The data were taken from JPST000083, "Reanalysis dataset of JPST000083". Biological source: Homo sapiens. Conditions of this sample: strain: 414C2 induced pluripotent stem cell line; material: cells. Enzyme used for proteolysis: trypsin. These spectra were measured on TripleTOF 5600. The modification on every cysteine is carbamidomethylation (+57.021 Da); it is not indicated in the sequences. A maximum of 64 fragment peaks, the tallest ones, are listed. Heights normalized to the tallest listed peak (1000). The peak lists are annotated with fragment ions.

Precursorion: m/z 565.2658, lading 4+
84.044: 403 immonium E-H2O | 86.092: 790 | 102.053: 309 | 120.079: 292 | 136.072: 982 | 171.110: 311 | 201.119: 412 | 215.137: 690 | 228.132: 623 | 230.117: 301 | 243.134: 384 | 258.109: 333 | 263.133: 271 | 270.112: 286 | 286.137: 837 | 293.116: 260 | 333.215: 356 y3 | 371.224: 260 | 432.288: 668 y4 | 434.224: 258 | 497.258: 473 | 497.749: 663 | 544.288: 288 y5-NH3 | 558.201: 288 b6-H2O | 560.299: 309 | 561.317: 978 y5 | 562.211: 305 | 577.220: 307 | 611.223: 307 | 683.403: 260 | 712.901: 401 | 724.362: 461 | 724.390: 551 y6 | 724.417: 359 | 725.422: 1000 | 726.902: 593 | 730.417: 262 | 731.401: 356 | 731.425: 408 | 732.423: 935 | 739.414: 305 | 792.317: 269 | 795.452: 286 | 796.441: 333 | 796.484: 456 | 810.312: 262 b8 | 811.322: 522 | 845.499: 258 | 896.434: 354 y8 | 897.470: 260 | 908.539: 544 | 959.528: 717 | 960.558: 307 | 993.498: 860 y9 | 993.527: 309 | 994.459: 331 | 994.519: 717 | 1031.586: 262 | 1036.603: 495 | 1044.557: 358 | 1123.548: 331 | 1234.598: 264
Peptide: DGSCGVAYVVQEPGDYEVSVK, 0.90
Modified residues: only the fixed ones
Formula: C97H148N24O36S
Error: +5.8 ppm
Explained intensity: 18%
Taxon: Homo sapiens
Neutral mass: 2257.034 Da